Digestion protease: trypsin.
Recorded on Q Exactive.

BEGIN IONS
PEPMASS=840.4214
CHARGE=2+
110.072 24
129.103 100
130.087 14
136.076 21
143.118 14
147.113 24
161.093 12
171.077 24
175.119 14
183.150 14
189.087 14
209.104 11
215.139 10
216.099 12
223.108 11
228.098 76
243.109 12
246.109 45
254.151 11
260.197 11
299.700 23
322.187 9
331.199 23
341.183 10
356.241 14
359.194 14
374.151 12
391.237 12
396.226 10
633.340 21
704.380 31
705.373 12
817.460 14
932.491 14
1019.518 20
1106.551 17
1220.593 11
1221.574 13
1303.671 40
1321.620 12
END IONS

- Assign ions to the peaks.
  {"147.113": "y1 +K", "260.197": "y2 +I", "391.237": "y3 +M", "633.340": "y5 +NQ", "704.380": "y6 +A", "817.460": "y7 +I", "932.491": "y8 +D", "1019.518": "y9 +S", "1106.551": "y10 +S", "1220.593": "y11 +N", "189.087": "b2 +TS", "246.109": "b3 +G", "359.194": "b4 +L", "129.103": "y1-H2O", "130.087": "y1-NH3", "171.077": "b2-H2O", "228.098": "b3-H2O", "341.183": "b4-H2O", "161.093": "a2", "331.199": "a4", "215.139": "LT internal", "216.099": "TN internal", "243.109": "NQ internal", "374.151": "NQM internal"}

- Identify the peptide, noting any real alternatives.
  TSGLTNSSDIANQMIK [99%]